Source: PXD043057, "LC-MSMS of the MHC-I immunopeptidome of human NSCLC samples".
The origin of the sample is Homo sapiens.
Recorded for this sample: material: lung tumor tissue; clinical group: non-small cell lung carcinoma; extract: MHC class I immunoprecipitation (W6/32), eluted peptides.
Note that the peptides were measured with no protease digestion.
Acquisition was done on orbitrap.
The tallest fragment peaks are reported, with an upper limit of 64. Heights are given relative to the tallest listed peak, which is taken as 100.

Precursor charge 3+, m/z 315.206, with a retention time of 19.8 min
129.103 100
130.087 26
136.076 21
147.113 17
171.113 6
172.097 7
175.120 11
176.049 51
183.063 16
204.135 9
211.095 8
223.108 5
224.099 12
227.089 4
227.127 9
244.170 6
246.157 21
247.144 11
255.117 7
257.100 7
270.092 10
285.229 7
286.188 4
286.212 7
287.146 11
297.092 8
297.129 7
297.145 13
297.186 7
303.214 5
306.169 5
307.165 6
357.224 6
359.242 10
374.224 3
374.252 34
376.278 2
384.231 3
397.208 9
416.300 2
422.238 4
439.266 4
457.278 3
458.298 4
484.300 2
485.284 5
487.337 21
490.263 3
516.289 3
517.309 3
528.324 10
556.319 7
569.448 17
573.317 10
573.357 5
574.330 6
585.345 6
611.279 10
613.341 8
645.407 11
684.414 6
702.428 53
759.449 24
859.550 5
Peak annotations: 147.113 y1 | 303.214 y2 | 374.252 y3 | 487.337 y4 | 244.170 y4 2+ | 645.407 y6 | 702.428 y7 | 457.278 b5 | 129.103 y1-H2O | 130.087 y1-NH3 | 286.188 y2-NH3 | 357.224 y3-NH3 | 684.414 y7-H2O | 439.266 b5-H2O
Proposed sequence: KLGGTLARK
Estimated confidence: 0.99
Mods: none; Molecular formula: C41H78N14O11; Calculated monoisotopic mass: 942.5974 Da; Intensity explained: 40%; Cleavages seen: 6 of 8; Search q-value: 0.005; Protein: Beta-parvin (PARVB, Q9HBI1); Position in protein: 24-32; Precursor neutral mass: 942.596 Da